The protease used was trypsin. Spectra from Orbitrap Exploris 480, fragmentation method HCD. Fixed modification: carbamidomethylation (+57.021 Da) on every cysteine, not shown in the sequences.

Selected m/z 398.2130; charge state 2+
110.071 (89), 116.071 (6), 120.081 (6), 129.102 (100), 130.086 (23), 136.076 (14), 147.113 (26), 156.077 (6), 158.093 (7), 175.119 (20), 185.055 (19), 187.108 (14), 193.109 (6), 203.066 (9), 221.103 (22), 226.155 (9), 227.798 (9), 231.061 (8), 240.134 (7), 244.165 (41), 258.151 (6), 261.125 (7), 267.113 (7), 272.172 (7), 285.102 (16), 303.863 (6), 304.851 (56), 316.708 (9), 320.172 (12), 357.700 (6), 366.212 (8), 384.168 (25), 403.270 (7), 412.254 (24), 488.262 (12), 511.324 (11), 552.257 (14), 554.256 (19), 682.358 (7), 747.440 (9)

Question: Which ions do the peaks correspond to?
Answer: y1-H2O+ 129.102, imm H 110.071, y2+ 244.165, y1+ 147.113, b3+ 384.168, y4+ 412.254, y1-NH3+ 130.086, b2-CH4SO+ 221.103, b2+ 285.102, b5+ 552.257, b3-CH4SO+ 320.172, b5-CH4SO+ 488.262, y5+ 511.324, y2-H2O+ 226.155, p-CH4SO++ 366.212

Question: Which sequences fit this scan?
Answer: M[Oxidation]HVPAPK
How sure: very high

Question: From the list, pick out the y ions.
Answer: y1, y2, y4 and y5.

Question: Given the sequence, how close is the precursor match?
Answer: From the calculated m/z, 398.2127, an error of +0.7 ppm follows.